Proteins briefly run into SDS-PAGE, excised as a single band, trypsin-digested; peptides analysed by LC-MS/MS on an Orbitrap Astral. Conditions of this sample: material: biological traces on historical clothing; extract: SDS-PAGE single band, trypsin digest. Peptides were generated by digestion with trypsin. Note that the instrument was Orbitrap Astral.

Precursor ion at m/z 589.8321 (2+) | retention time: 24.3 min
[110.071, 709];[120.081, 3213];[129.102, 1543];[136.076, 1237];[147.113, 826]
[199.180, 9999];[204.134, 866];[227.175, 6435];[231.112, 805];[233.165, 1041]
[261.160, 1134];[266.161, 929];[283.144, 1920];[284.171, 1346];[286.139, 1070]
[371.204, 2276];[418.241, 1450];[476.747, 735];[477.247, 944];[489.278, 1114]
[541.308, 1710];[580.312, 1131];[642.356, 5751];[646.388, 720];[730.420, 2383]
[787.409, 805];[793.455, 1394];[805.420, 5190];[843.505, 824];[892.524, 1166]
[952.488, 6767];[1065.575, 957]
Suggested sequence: ILFYTGLSHK (99%)
Formula: C57H87N13O14; Theoretical neutral mass: 1177.6495 Da; Precursor mass error: +0.1 ppm; Matched intensity: 77%; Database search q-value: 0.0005
Peak assignments: y1 at 147.11, y2 at 284.17, y3 at 371.20, y5 at 541.31, y6 at 642.36, y7 at 805.42, y8 at 952.49, y8^2 at 476.75, y9 at 1065.58, b2 at 227.18, y1-18 at 129.10, y2-18 at 266.16, y7-18 at 787.41, a2 at 199.18, int(LF-28) at 233.17, int(LF) at 261.16, Imm-H at 110.07, Imm-F at 120.08, Imm-Y at 136.08